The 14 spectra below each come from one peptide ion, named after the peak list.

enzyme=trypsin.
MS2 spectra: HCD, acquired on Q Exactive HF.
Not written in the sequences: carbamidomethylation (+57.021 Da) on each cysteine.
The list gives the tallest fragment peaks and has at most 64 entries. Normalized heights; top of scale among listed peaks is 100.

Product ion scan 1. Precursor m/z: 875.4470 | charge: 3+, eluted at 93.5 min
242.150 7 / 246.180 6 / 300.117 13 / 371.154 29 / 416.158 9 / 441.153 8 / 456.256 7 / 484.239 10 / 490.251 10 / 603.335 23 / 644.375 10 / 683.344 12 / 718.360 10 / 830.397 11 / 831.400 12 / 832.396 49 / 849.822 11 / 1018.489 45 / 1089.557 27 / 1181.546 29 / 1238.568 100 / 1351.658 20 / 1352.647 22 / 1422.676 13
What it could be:
1) ESTALGAAFLAGLAIGYWNDLDEVK: 90%
Fragment annotation:
* 242.15 = int ALG
* 246.18 = y2
* 300.12 = b3-18
* 371.15 = b4-18
* 416.16 = int WND
* 484.24 = b5-18
* 490.25 = y4
* 603.34 = y5
* 683.34 = b8-18
* 718.36 = y6
* 830.40 = b9-18
* 831.40 = b9-18+i
* 832.40 = y7
* 1018.49 = y8
* 1089.56 = b12
* 1181.55 = y9
* 1238.57 = y10
* 1351.66 = y11
* 1422.68 = y12

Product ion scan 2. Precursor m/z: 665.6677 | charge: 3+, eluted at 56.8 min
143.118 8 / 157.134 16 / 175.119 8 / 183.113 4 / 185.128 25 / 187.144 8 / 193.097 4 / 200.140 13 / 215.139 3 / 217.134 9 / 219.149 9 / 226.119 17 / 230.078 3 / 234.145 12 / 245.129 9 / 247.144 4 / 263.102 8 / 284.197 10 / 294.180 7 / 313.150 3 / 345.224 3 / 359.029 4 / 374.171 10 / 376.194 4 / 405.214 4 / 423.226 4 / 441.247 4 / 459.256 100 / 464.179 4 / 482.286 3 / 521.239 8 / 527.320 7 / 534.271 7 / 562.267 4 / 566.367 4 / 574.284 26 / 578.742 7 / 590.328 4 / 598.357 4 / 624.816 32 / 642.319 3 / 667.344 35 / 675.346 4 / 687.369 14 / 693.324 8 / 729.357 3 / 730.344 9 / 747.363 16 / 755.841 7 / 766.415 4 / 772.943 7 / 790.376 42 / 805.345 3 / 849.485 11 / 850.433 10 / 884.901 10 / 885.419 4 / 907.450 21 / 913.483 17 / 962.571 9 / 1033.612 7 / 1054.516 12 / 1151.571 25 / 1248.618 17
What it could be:
1) IAVFDSNPPFGYIDPQSK: 99%
Fragment annotation:
* 157.13 = a2
* 185.13 = b2
* 217.13 = int PF-28
* 219.15 = int VF-28
* 226.12 = int PQ
* 234.15 = y2
* 245.13 = int PF
* 247.14 = int VF
* 263.10 = int FD
* 284.20 = b3
* 313.15 = int PQS
* 441.25 = y4-18
* 459.26 = y4
* 464.18 = int FDSN
* 562.27 = int PPFGY
* 574.28 = y5
* 624.82 = y11^2
* 675.35 = int PPFGYI
* 687.37 = y6
* 693.32 = int PFGYID
* 729.36 = b7-18
* 730.34 = b7-17
* 747.36 = b7
* 850.43 = y7
* 907.45 = y8
* 1054.52 = y9
* 1151.57 = y10
* 1248.62 = y11

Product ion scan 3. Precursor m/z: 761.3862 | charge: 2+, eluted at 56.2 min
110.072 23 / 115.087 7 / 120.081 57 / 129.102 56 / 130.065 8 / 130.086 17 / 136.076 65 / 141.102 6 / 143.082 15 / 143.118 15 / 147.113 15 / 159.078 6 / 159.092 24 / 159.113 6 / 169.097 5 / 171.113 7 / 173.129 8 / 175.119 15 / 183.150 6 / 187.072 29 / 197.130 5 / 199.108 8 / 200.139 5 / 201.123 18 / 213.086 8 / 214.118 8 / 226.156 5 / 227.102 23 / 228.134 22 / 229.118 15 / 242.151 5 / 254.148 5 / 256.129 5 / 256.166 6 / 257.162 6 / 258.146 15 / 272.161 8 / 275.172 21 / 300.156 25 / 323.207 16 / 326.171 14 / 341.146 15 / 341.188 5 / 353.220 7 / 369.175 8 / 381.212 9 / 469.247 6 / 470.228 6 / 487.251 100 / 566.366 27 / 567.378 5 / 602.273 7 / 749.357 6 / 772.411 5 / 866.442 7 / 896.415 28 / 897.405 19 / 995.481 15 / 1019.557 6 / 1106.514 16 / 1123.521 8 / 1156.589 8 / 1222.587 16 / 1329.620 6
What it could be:
1) EGIVQVFFDPDQK: 99%
Fragment annotation:
* 120.08 = immonium F
* 129.10 = y1-18
* 130.09 = y1-17
* 143.12 = int GI-28
* 147.11 = y1
* 159.08 = a2
* 171.11 = int GI
* 187.07 = b2
* 200.14 = int VQ-28
* 213.09 = int DP
* 228.13 = int VQ
* 257.16 = y2-18
* 258.15 = y2-17
* 272.16 = a3
* 275.17 = y2
* 300.16 = b3
* 341.15 = int PDQ
* 381.21 = b4-18
* 469.25 = y4-18
* 470.23 = y4-17
* 487.25 = y4
* 602.27 = y5
* 749.36 = y6
* 896.42 = y7
* 995.48 = y8
* 1106.51 = y9-17

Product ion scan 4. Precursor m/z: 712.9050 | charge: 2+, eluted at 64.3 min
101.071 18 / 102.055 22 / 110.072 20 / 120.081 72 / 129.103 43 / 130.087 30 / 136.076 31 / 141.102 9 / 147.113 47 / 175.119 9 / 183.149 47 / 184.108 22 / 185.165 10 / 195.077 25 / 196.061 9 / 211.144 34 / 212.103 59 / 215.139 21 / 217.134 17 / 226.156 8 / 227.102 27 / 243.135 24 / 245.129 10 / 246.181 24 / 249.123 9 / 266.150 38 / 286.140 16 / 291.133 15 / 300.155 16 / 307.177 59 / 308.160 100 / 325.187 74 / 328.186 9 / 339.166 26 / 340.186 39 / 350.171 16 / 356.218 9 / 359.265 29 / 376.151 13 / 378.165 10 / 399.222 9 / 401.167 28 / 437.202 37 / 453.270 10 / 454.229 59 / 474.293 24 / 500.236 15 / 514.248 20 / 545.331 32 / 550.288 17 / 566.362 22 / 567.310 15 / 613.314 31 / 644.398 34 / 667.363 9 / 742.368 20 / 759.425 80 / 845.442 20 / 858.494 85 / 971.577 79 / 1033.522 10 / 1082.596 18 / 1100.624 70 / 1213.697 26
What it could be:
1) NPLELVDVADLVK: 99%
Fragment annotation:
* 102.06 = immonium E
* 129.10 = y1-18
* 130.09 = y1-17
* 147.11 = y1
* 183.15 = int PL-28
* 184.11 = a2
* 195.08 = b2-17
* 211.14 = int PL
* 212.10 = b2
* 215.14 = int LE-28
* 243.14 = int LE
* 246.18 = y2
* 286.14 = int DVA
* 300.16 = int ADL
* 307.18 = b3-18
* 308.16 = b3-17
* 325.19 = b3
* 328.19 = int LVD
* 340.19 = int PLE
* 356.22 = int LEL
* 359.27 = y3
* 399.22 = int VADL
* 401.17 = int DVAD
* 437.20 = b4-17
* 453.27 = int PLEL
* 454.23 = b4
* 474.29 = y4
* 545.33 = y5
* 550.29 = b5-17
* 567.31 = b5
* 644.40 = y6
* 667.36 = int PLELVD
* 759.43 = y7
* 858.49 = y8
* 971.58 = y9
* 1100.62 = y10
* 1213.70 = y11

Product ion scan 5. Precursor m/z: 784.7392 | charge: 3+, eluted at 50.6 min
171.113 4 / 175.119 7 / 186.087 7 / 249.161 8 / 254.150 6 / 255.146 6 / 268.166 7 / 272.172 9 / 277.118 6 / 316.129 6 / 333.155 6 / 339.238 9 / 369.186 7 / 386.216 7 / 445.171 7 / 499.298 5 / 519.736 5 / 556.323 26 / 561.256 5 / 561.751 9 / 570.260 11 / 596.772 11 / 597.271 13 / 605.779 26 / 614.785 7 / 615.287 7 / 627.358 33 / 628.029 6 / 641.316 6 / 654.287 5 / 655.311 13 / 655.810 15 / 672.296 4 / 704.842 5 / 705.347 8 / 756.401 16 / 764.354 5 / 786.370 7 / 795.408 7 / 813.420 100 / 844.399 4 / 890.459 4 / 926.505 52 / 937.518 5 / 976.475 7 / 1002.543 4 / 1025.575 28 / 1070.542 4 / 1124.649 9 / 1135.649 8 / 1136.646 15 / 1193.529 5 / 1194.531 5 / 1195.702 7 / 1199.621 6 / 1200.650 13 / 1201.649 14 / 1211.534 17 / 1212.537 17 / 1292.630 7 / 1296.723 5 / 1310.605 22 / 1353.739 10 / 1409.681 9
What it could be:
1) QGFELDATHGTAVVLGEAGINPR: 99%
Fragment annotation:
* 171.11 = int AV
* 175.12 = y1
* 186.09 = b2
* 255.15 = y2-17
* 272.17 = y2
* 277.12 = int FE
* 316.13 = b3-17
* 333.16 = b3
* 369.19 = y3-17
* 386.22 = y3
* 445.17 = b4-17
* 499.30 = y4
* 519.74 = b10-18^2
* 556.32 = y5
* 570.26 = b11-18^2
* 605.78 = b12-18^2
* 614.79 = b12^2
* 615.29 = b12^2+i
* 627.36 = y6
* 655.31 = b13-18^2
* 655.81 = b13-17^2
* 672.30 = b6-18
* 704.84 = b14-18^2
* 705.35 = b14-17^2
* 756.40 = y7
* 795.41 = y8-18
* 813.42 = y8
* 926.51 = y9
* 1025.58 = y10
* 1124.65 = y11
* 1211.53 = b12-17
* 1212.54 = b12-17+i
* 1296.72 = y13
* 1310.61 = b13-17
* 1353.74 = y14
* 1409.68 = b14-17

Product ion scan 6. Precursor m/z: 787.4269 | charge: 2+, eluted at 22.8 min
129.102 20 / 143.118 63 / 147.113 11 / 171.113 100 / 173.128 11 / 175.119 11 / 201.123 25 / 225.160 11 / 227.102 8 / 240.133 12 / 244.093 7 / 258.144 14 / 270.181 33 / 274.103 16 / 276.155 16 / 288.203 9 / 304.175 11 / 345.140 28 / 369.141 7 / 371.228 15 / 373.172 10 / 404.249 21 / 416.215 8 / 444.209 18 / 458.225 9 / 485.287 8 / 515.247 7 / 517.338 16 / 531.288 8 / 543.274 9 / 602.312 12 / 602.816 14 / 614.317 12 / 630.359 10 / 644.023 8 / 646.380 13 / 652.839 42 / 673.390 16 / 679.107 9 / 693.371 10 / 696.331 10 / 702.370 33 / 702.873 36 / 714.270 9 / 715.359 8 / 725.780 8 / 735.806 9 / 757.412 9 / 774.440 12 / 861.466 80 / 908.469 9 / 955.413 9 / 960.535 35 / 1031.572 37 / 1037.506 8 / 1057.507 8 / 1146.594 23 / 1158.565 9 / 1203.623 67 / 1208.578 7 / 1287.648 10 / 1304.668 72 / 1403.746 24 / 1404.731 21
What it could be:
1) AVVTGDAVSQELKEK: 99%
Fragment annotation:
* 129.10 = y1-18
* 143.12 = a2
* 147.11 = y1
* 171.11 = b2
* 173.13 = int VT-28
* 201.12 = int VT
* 244.09 = int GDA
* 258.14 = y2-18
* 270.18 = b3
* 274.10 = int TGD
* 276.16 = y2
* 345.14 = int SQE
* 371.23 = b4
* 373.17 = int VTGD
* 404.25 = y3
* 444.21 = int VSQE
* 458.23 = int SQEL
* 517.34 = y4
* 543.27 = b6
* 602.31 = y11^2
* 602.82 = y11^2+i
* 614.32 = b7
* 646.38 = y5
* 652.84 = y12^2
* 693.37 = y13-18^2
* 702.37 = y13^2
* 702.87 = y13^2+i
* 757.41 = y6-17
* 774.44 = y6
* 861.47 = y7
* 960.54 = y8
* 1031.57 = y9
* 1057.51 = b11
* 1146.59 = y10
* 1203.62 = y11
* 1287.65 = y12-17
* 1304.67 = y12
* 1403.75 = y13

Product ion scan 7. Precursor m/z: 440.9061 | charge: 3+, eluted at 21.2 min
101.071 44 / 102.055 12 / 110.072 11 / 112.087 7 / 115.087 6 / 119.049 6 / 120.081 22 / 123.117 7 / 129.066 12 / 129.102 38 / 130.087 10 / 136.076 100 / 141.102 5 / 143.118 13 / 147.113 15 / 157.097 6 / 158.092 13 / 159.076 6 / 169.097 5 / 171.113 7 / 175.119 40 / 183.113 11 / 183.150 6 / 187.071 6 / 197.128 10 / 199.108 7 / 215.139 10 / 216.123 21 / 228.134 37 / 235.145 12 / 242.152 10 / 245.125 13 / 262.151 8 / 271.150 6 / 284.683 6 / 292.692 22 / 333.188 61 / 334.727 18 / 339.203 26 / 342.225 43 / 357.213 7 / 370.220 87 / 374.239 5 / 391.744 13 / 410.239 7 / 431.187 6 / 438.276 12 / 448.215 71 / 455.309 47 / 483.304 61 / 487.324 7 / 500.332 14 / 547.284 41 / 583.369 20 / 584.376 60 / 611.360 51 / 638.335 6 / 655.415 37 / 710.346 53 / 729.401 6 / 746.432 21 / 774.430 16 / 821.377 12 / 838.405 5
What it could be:
1) RGGVIQYVDASR: 99%
Fragment annotation:
* 101.07 = immonium Q
* 112.09 = immonium R-17
* 129.10 = int GV-28
* 136.08 = immonium Y
* 157.10 = int GV
* 158.09 = y1-17
* 159.08 = int AS
* 175.12 = y1
* 187.07 = int DA
* 242.15 = b5^2
* 245.13 = y2-17
* 262.15 = y2
* 271.15 = b3
* 333.19 = y3
* 342.23 = a4
* 370.22 = b4
* 431.19 = y4-17
* 448.22 = y4
* 455.31 = a5
* 483.30 = b5
* 547.28 = y5
* 583.37 = a6
* 611.36 = b6
* 710.35 = y6
* 746.43 = a7
* 774.43 = b7
* 821.38 = y7-17
* 838.41 = y7

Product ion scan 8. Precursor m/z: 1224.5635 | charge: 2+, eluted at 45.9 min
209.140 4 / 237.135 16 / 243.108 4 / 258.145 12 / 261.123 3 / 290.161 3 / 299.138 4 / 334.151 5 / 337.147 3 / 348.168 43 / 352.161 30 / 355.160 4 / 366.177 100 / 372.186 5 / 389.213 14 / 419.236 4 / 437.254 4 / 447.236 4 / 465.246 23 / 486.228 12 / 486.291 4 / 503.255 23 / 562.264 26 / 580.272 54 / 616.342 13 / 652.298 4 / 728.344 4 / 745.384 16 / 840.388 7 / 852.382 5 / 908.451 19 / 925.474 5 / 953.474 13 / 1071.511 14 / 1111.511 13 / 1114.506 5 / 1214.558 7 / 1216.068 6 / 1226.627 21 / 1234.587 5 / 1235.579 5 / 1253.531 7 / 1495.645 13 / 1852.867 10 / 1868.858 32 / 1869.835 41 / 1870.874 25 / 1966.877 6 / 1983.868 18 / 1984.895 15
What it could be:
1) EVHVDPYLCTYYYEINNQK: 99%
Fragment annotation:
* 209.14 = int VH-28
* 237.14 = int VH
* 243.11 = int NQ
* 258.15 = y2-17
* 261.12 = int PY
* 348.17 = b3-18
* 352.16 = int HVD
* 366.18 = b3
* 372.19 = y3-17
* 389.21 = y3
* 437.25 = a4
* 447.24 = b4-18
* 465.25 = b4
* 486.23 = y4-17
* 503.26 = y4
* 562.26 = b5-18
* 580.27 = b5
* 616.34 = y5
* 728.34 = y6-17
* 745.38 = y6
* 840.39 = b7
* 852.38 = b13^2
* 908.45 = y7
* 925.47 = a8
* 953.47 = b8
* 1071.51 = y8
* 1214.56 = b10
* 1216.07 = prec-17^2
* 1234.59 = y9
* 1235.58 = y9+i
* 1495.65 = y11
* 1868.86 = y14
* 1966.88 = y15-17
* 1983.87 = y15

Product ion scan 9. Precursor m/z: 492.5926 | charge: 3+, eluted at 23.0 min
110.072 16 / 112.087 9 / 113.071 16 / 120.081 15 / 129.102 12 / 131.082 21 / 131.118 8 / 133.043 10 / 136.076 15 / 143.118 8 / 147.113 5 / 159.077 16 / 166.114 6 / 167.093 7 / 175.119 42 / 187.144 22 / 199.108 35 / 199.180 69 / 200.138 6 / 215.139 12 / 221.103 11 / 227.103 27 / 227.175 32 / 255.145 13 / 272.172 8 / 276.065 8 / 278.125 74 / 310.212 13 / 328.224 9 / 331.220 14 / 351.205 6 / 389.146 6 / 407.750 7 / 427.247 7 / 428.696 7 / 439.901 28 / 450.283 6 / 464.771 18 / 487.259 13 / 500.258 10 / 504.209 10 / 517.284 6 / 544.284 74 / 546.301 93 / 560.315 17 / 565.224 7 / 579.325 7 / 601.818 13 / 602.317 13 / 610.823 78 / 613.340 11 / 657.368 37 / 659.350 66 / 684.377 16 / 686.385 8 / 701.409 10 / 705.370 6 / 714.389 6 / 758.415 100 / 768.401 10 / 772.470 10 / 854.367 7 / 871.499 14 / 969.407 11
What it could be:
1) GTPEYNIALGERR: 99%
Fragment annotation:
* 112.09 = immonium R-17
* 131.08 = a2
* 136.08 = immonium Y
* 159.08 = b2
* 166.11 = y2^2
* 175.12 = y1
* 331.22 = y2
* 351.21 = y6^2
* 407.75 = y7^2
* 439.90 = y11^3
* 464.77 = y8^2
* 500.26 = y4-17
* 504.21 = int PEYN
* 517.28 = y4
* 546.30 = y9^2
* 601.82 = y10-18^2
* 602.32 = y10-18^2+i
* 610.82 = y10^2
* 613.34 = y5-17
* 659.35 = y11^2
* 684.38 = y6-17
* 701.41 = y6

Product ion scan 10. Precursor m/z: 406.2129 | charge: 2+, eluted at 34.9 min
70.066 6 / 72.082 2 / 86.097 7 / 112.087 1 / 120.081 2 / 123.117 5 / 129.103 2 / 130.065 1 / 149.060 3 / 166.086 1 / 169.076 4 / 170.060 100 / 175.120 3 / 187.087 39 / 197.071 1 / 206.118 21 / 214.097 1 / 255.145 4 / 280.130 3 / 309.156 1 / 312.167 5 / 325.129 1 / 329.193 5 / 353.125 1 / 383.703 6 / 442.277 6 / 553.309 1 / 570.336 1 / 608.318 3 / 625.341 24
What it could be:
1) WAPPGQR: 90%
Fragment annotation:
* 70.07 = immonium P
* 112.09 = immonium R-17
* 175.12 = y1
* 608.32 = y6-17
* 625.34 = y6

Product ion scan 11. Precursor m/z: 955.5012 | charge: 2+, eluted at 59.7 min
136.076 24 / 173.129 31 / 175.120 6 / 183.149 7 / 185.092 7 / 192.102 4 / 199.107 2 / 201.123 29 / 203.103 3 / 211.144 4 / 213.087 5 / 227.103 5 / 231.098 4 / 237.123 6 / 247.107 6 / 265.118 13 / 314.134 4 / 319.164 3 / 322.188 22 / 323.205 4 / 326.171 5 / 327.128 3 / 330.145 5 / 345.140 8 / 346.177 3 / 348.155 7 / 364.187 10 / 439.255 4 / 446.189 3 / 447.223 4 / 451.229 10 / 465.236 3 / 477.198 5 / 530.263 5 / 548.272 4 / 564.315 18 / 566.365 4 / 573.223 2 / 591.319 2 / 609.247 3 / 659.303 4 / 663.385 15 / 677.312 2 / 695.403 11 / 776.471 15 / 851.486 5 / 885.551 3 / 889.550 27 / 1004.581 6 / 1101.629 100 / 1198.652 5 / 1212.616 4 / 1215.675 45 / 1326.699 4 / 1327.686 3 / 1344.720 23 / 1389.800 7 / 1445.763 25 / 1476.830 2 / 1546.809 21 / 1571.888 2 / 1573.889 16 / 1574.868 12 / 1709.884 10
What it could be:
1) TVYTTENPDLLVLEFR: 99%
Fragment annotation:
* 136.08 = immonium Y
* 173.13 = a2
* 175.12 = y1
* 185.09 = int PD-28
* 201.12 = b2
* 203.10 = int TT
* 213.09 = int PD
* 231.10 = int TE
* 237.12 = int YT-28
* 247.11 = int YT-18
* 265.12 = int YT
* 322.19 = y2
* 326.17 = int PDL
* 327.13 = int NPD
* 345.14 = int TEN
* 346.18 = b3-18
* 364.19 = b3
* 439.26 = int PDLL
* 446.19 = int TTEN
* 447.22 = b4-18
* 451.23 = y3
* 465.24 = b4
* 548.27 = b5-18
* 564.32 = y4
* 663.39 = y5
* 677.31 = b6-18
* 776.47 = y6
* 889.55 = y7
* 1004.58 = y8
* 1101.63 = y9
* 1198.65 = y10-17
* 1215.68 = y10
* 1326.70 = y11-18
* 1327.69 = y11-17
* 1344.72 = y11
* 1445.76 = y12
* 1546.81 = y13
* 1709.88 = y14

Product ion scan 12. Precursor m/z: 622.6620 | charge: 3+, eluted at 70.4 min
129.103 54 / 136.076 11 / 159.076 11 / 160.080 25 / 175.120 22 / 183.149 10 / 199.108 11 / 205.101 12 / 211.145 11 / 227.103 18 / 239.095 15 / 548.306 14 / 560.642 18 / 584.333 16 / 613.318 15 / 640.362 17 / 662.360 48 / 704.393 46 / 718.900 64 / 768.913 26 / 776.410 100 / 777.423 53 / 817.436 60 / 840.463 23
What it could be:
1) DAKDLVELFFEEVRR: 90%
Fragment annotation:
* 159.08 = a2
* 175.12 = y1
* 548.31 = y8^2
* 560.64 = y13^3
* 662.36 = y10^2
* 718.90 = y11^2
* 776.41 = y12^2
* 817.44 = y6-18
* 840.46 = y13^2

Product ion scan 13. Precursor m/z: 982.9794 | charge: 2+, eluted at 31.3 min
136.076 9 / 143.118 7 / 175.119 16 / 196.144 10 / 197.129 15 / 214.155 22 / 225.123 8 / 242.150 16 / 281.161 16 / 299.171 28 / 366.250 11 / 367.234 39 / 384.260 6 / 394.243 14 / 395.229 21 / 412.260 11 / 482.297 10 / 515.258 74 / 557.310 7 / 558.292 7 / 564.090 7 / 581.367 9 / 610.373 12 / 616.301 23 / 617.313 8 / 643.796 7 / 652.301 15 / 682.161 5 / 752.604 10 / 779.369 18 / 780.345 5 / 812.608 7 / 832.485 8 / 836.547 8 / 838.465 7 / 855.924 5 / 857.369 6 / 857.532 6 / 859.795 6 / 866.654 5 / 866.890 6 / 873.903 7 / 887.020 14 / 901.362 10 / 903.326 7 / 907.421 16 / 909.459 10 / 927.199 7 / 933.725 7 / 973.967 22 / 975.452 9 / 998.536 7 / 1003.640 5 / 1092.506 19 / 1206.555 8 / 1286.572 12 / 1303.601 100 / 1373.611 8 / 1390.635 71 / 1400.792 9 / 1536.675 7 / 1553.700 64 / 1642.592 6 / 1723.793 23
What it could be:
1) QIGIYSPNGQQYTPQDR: 99%
Fragment annotation:
* 136.08 = immonium Y
* 175.12 = y1
* 214.16 = a2
* 225.12 = b2-17
* 242.15 = b2
* 281.16 = b3-18
* 299.17 = b3
* 384.26 = a4
* 394.24 = b4-18
* 395.23 = b4-17
* 412.26 = b4
* 515.26 = y4
* 557.31 = b5-18
* 558.29 = b5-17
* 616.30 = y5
* 643.80 = y11-17^2
* 652.30 = y11^2
* 779.37 = y6
* 907.42 = y7
* 973.97 = prec-18^2
* 1092.51 = y9
* 1206.56 = y10
* 1286.57 = y11-17
* 1303.60 = y11
* 1373.61 = y12-17
* 1390.64 = y12
* 1536.68 = y13-17
* 1553.70 = y13
* 1723.79 = y15

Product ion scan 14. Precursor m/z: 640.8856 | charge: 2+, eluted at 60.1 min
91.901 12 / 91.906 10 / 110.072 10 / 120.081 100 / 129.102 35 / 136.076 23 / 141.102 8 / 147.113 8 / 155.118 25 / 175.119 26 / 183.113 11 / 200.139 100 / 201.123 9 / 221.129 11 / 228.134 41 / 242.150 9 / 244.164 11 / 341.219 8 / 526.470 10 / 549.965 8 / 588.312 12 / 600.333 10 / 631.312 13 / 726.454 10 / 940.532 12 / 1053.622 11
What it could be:
1) NILDVAGLLQPK: 90%
Fragment annotation:
* 129.10 = y1-18
* 147.11 = y1
* 200.14 = a2
* 228.13 = b2
* 242.15 = int AGL
* 244.16 = y2
* 341.22 = b3
* 726.45 = y7
* 940.53 = y9
* 1053.62 = y10